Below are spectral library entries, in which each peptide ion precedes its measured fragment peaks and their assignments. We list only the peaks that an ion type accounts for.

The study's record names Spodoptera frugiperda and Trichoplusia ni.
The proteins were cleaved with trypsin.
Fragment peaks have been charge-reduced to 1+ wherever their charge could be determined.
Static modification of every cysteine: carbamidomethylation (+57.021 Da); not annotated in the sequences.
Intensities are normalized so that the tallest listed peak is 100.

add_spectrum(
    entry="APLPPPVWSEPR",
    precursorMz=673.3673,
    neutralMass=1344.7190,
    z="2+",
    masses=[141.103, 169.098, 175.119, 183.150, 211.144, 264.170, 272.172, 282.181, 696.333, 870.452, 967.499, 1064.554, 1177.644],
    heights=[7, 13, 4, 2, 2, 7, 14, 1, 2, 23, 63, 100, 9],
    assignment=["a2", "b2", "y1", "internal PL-CO", "internal PL", "b3-H2O", "y2", "b3", "internal PPVWSE", "y7", "y8", "y9", "y10"]
)
How sure: 99%